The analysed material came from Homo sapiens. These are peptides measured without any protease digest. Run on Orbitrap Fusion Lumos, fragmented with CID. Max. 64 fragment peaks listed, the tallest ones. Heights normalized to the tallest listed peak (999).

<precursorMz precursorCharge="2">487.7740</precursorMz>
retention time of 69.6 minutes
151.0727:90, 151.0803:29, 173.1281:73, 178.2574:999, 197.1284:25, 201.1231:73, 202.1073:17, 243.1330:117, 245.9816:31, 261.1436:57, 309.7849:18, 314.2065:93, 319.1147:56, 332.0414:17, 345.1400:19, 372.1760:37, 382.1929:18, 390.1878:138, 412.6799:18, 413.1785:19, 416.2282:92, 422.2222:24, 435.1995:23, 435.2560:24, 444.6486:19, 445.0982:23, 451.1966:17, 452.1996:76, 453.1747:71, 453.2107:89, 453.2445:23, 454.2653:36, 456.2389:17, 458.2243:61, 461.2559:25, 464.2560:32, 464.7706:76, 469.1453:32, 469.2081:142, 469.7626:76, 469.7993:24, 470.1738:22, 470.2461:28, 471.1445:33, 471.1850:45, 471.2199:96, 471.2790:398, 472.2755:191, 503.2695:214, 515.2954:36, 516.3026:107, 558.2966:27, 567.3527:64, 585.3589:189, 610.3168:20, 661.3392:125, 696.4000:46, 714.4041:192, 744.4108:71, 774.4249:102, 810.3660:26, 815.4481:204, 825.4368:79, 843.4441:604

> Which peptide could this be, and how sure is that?
TVIGTIEEI, 99%

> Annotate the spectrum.
b8: 843.4441
y4: 503.2695
a8: 815.4481
b7: 714.4041
b5: 472.2755
b6: 585.3589
y3: 390.1878
y6: 661.3392
y2-H2O: 243.1330
y7: 774.4249
b3: 314.2065
b8-H2O: 825.4368
a2: 173.1281
b2: 201.1231
b6-H2O: 567.3527
y2: 261.1436
y3-H2O: 372.1760
b5-H2O: 454.2653
Looks chimeric with: SAADLVHFL (2+), giving b4 345.1400, y3 416.2282, b5 458.2243, y4 515.2954